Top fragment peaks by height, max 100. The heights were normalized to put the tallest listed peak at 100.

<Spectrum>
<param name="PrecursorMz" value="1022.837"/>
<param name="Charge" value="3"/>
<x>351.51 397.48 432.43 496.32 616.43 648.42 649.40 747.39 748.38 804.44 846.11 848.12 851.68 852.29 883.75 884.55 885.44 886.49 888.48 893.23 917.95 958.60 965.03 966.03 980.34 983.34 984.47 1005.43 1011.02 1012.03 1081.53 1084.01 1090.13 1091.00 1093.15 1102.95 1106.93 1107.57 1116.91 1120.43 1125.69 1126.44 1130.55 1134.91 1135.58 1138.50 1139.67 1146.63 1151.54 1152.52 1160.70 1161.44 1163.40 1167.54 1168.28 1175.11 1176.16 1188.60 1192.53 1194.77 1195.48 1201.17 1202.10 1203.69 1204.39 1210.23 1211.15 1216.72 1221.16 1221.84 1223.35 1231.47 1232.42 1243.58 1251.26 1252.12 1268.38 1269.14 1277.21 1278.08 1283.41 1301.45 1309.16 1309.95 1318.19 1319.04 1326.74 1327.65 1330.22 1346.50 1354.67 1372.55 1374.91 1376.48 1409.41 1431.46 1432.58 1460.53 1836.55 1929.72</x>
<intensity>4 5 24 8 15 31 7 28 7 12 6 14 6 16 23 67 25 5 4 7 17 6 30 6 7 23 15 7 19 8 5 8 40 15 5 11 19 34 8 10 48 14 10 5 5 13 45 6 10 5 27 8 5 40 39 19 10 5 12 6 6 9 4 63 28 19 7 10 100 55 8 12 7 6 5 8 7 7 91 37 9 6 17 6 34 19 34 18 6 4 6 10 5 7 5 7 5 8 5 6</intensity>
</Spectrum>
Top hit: EGEVVFGVAHIYASFNDTFVHVTDLSGR (high, 99%)
Modifications: none
Matched intensity: 48%
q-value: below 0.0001
Source protein: 40S ribosomal protein S14 (BEMITA_LOCUS5556, A0A7S5HG86)
Position in protein: 23-50
Protein's organism: Bemisia tabaci
Measured neutral mass: 3065.489 Da
What each peak is: 432.43 y4, 648.42 y6 +TD, 747.39 y7 +V, 884.55 y8 +H, 1130.55 y10 +FV, 1231.47 y11 +T, 616.43 y11^2, 848.12 y15^2, 883.75 y16^2 +A, 1090.13 y19^2 +HIY, 1125.69 y20^2 +A, 1175.11 y21^2 +V, 1203.69 y22^2 +G, 1277.21 y23^2 +F, 1326.74 y24^2 +V, 1376.48 y25^2 +V, 888.48 b9, 1138.50 b11 +HI, 1372.55 b13 +YA, 1160.70 b21^2, 1210.23 b22^2 +V, 1318.19 b24^2 +TD, 1374.91 b25^2 +L, 1194.77 y22-H2O^2, 1268.38 y23-H2O^2, 496.32 b5-H2O, 1354.67 b13-H2O, 1151.54 b21-H2O^2, 1201.17 b22-H2O^2, 1309.16 b24-H2O^2, 1409.41 b26-H2O^2, 965.03 y17^2 or b27^3, 649.40 y6 isotope, 748.38 y7 isotope, 885.44 y8 isotope, 1232.42 y11 isotope

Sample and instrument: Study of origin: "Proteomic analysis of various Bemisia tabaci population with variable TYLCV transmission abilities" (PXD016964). Sample species: Bemisia tabaci. Recorded for this sample: material: whole adult insects; medium: cotton seedlings. Peptides were generated by digestion with trypsin. The instrument used was LTQ Orbitrap Velos. MS2 resolution: low (0.5 m/z tolerance).